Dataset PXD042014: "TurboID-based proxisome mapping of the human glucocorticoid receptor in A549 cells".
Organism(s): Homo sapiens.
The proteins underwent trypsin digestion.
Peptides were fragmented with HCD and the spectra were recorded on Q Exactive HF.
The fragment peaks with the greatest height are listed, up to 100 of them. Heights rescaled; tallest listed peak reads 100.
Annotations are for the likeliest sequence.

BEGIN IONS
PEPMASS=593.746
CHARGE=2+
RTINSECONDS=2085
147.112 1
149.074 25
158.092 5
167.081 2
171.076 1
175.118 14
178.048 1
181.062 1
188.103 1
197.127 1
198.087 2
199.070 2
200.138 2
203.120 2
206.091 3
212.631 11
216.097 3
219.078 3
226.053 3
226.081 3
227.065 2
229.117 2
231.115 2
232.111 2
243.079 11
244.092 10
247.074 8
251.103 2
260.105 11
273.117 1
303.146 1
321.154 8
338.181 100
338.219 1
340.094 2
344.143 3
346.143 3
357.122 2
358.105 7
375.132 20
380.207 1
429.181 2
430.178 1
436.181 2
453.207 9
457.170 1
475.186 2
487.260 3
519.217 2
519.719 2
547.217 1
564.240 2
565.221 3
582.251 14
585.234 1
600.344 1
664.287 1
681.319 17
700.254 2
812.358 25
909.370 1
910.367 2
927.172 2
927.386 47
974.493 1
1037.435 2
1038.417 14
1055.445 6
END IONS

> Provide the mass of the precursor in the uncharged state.
1185.477 Da; that is (m/z − 1.00728) times 2.

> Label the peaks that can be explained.
y1 +R (175.118), y2 +Y (338.181), y3 +D (453.207), y4 +E (582.251), y5 +V (681.319), y6 +M (812.358), y7 +D (927.386), y8 +Q (1055.445), b2 +MQ (260.105), b3 +D (375.132), y1-NH3 (158.092), y2-NH3 (321.154), y3-NH3 (436.181), y4-H2O (564.240), y4-NH3 (565.221), y5-NH3 (664.287), y7-H2O (909.370), y8-H2O (1037.435), y8-NH3 (1038.417), y8-H2O++ (519.217), b2-NH3 (243.079), b3-H2O (357.122), b3-NH3 (358.105), a2 (232.111), prec-NH3++ (585.234), internal MV-CO (203.120), internal QD-CO (216.097), internal DM-CO (219.078), internal VE (229.117), internal MV (231.115), internal QD (244.092), internal DM (247.074), internal VED (344.143), internal DMV (346.143), internal DMVE (475.186), y8-H2O++ 13C (519.719)

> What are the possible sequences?
* MQDMVEDYR | 0.99

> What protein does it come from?
Keratin, type II cytoskeletal 1 (KRT1, P04264), residues 259 to 267.

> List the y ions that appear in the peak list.
y1, y2, y3, y4, y5, y6, y7 and y8.

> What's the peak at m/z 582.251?
The peak at m/z 582.251 comes from y4, that is, the last 4 residues (EDYR), charge 1+.